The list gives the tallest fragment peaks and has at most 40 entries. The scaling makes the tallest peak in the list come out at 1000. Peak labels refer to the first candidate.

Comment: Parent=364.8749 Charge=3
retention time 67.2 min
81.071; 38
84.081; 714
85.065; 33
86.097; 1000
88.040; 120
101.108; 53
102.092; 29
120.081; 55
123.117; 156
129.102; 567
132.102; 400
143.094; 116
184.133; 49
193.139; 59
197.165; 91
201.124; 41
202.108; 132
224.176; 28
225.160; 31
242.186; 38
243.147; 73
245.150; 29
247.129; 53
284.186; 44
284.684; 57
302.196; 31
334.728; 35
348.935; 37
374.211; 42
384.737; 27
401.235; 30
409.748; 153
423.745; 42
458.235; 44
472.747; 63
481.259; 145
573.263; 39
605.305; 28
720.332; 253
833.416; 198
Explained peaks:
132.102 → y1
247.129 → y2
242.186 → b2
374.211 → b6^2+
423.745 → b7^2+
481.259 → b8^2+
833.416 → y7-18
224.176 → b2-18
225.160 → b2-17
472.747 → b8-17^2+
101.108 → a1
458.235 → int DRSV
84.081 → immonium K-17
86.097 → immonium L/I
88.040 → immonium D
120.081 → immonium F
ID: KLFDRSVDL
Probability correct: 98%
PTMs: none | Elemental formula: C49H81N13O15 | Bonds covered: 4 of 8 | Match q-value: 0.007 | Protein: Protein lin-37 homolog (LIN37, Q96GY3) | Residues: 98-106 | Protein's organism: Homo sapiens | Measured neutral mass: 1091.603 Da | Order taken from the database: K1-L2, F3-S6

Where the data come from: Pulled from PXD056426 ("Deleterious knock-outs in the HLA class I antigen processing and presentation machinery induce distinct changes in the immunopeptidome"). Biological source: Homo sapiens. Conditions of this sample: strain: HAP1; material: cultured cells; extract: HLA class I immunopeptides (W6/32 immunoprecipitation). Enzyme field: none; sample not digested. Which instrument and fragmentation? Q Exactive HF and HCD.